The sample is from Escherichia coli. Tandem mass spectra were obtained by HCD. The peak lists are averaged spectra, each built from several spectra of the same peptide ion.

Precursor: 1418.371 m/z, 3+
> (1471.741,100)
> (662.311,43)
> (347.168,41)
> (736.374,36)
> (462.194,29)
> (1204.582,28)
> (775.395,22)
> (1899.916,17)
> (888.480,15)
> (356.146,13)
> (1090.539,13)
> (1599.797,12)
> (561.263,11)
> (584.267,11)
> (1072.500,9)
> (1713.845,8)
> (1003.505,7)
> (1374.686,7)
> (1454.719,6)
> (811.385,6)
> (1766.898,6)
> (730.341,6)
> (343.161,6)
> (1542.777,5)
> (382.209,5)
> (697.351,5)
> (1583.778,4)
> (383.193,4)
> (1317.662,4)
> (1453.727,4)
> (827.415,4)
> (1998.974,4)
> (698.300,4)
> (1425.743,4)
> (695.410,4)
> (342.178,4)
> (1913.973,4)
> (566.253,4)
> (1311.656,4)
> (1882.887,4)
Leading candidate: DNLPEELNFKPVADAIFNGGLVGENGAPGINSDIITVDGDR, probability 0.99
Calculated monoisotopic mass: 4252.0924 Da
Cleavages seen: 24 of 40
Taxon: Escherichia coli
Explained peaks: 347.168 [y(3)], 462.194 [y(4)], 561.263 [y(5)], 662.311 [y(6)], 775.395 [y(7)], 888.480 [y(8)], 1003.505 [y(9)], 1090.539 [y(10)], 1204.582 [y(11)], 1317.662 [y(12)], 1374.686 [y(13)], 1471.741 [y(14)], 736.374 [y(14) 2+], 1542.777 [y(15)], 1599.797 [y(16)], 1713.845 [y(17)], 1899.916 [y(19)], 1998.974 [y(20)], 343.161 [b(3)], 698.300 [b(6)], 811.385 [b(7)], 1072.500 [b(9)], 827.415 [b(15) 2+], 1766.898 [b(16)], 1913.973 [b(17)], 1453.727 [y(14)-H2O], 1454.719 [y(14)-NH3], 1882.887 [y(19)-NH3], 342.178 [int NGGL], 356.146 [int PEE], 382.209 [int PGIN], 383.193 [int PVAD], 584.267 [int PGINSD], 730.341 [int PEELNF]